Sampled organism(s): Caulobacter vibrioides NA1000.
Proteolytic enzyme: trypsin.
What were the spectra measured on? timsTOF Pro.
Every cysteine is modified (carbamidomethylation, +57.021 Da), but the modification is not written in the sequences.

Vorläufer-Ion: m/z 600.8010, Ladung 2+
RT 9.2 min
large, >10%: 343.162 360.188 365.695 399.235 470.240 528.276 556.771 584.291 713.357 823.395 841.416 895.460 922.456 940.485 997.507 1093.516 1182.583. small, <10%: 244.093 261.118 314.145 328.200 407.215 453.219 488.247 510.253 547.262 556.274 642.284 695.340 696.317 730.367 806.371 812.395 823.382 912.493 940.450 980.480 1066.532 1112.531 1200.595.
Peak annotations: y3 +GNA 261.118; y4 +V 360.188; y5 +Q 488.247; b3 +KAQ 328.200; b4 +A 399.235; b5 +E 528.276; b7 +GQ 713.357; b8 +Q 841.416; b9 +V 940.485; b10 +G 997.507; b11²⁺ +N 556.274; y3-NH3 244.093; y4-NH3 343.162; b10-NH3 980.480; a9 912.493; prec 1200.595; GQQ internal 314.145
First choice: KAQAEGQQVGNA (almost certain)
Mods: none
Elemental formula: C48H81N17O19
Theoretical neutral mass: 1199.5895 Da
Precursor error: -1.7 ppm
Intensity explained: 61%
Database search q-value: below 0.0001
Source protein: Protein-export protein SecB (secB, B8GW20)
Location: 152-163
Species: Caulobacter vibrioides
Observed mass: 1199.587 Da